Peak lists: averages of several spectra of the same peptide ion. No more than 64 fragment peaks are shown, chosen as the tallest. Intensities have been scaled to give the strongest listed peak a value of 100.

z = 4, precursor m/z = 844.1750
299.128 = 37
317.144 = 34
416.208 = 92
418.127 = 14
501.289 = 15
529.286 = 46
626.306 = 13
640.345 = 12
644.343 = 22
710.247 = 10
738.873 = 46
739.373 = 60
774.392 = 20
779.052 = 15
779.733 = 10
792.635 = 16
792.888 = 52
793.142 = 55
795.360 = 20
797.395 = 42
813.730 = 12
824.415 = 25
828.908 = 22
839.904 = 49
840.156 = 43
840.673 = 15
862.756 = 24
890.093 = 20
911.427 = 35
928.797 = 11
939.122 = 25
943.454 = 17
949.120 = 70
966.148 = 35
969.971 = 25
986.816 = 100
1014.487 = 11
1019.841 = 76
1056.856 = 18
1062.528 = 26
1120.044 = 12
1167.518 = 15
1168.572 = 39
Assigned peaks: [(1167.518, "y10"), (738.873, "y13^2 +PVL"), (774.392, "y14^2 +A"), (969.971, "y18^2"), (824.415, "y23^3"), (911.427, "y25^3 +M(ox)N"), (949.120, "y26^3 +I"), (986.816, "y27^3 +I"), (1062.528, "y29^3 +QV"), (317.144, "b3 +TSQ"), (416.208, "b4 +V"), (529.286, "b5 +I"), (1019.841, "b28^3"), (299.128, "b3-H2O"), (795.360, "b15-NH3^2"), (501.289, "a5"), (839.904, "precursor-NH3^4"), (739.373, "y13^2 M+1"), (840.156, "precursor-NH3^4 M+1")]
Rank 1: TSQVIIM(ox)NHPGQIGNGYAPVLDC(cam)HTSHIAVK - 90%
Backbone bonds with an ion: 11 of 30 | Protein's organism: Zea mays

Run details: Sample organism: Zea mays. Precursors were fragmented using CID.